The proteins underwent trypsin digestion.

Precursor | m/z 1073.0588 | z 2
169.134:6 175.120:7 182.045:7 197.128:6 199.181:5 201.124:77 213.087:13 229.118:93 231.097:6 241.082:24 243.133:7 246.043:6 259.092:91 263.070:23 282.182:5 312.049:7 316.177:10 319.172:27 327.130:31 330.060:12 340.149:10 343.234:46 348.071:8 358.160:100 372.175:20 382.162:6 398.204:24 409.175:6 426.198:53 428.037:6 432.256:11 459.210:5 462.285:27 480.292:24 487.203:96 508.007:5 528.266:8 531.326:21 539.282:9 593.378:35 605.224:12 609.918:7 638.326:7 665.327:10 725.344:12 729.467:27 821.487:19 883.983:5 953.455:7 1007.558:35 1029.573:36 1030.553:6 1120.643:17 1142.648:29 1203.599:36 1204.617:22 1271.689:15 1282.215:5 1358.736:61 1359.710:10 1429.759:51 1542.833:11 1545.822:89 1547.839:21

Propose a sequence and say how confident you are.
#1 DLEEIPDNVIADLDIHPVK, probability 99%

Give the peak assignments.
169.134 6 internal-PV-CO
175.120 7 unassigned
182.045 7 unassigned
197.128 6 internal-PV
199.181 5 unassigned
201.124 77 a2
213.087 13 internal-PD
229.118 93 b2
231.097 6 internal-EE-CO
241.082 24 internal-EE-H2O
243.133 7 internal-LE
246.043 6 unassigned
259.092 91 internal-EE
263.070 23 unassigned
282.182 5 unassigned
312.049 7 unassigned
316.177 10 unassigned
319.172 27 unassigned
327.130 31 internal-PDN
330.060 12 unassigned
340.149 10 b3-H2O
343.234 46 y3
348.071 8 unassigned
358.160 100 b3
372.175 20 internal-LEE
382.162 6 unassigned
398.204 24 unassigned
409.175 6 unassigned
426.198 53 internal-PDNV
428.037 6 unassigned
432.256 11 unassigned
459.210 5 a4
462.285 27 y4-H2O
480.292 24 y4
487.203 96 b4
508.007 5 unassigned
528.266 8 unassigned
531.326 21 unassigned
539.282 9 internal-PDNVI
593.378 35 y5
605.224 12 unassigned
609.918 7 unassigned
638.326 7 unassigned
665.327 10 unassigned
725.344 12 unassigned
729.467 27 unassigned
821.487 19 y7
883.983 5 unassigned
953.455 7 unassigned
1007.558 35 y9
1029.573 36 unassigned
1030.553 6 unassigned
1120.643 17 y10
1142.648 29 unassigned
1203.599 36 unassigned
1204.617 22 unassigned
1271.689 15 unassigned
1282.215 5 unassigned
1358.736 61 unassigned
1359.710 10 unassigned
1429.759 51 unassigned
1542.833 11 unassigned
1545.822 89 y14
1547.839 21 unassigned
Another precursor seems to contribute: DM[Oxidation]VNELASEINADVVVIGSR (2+), giving y1 175.12, b2 263.07, y3 319.17, y4 432.26, y5 531.33, b5 605.22, y10 1029.57, y11 1142.65, y12 1271.69, y14 1429.76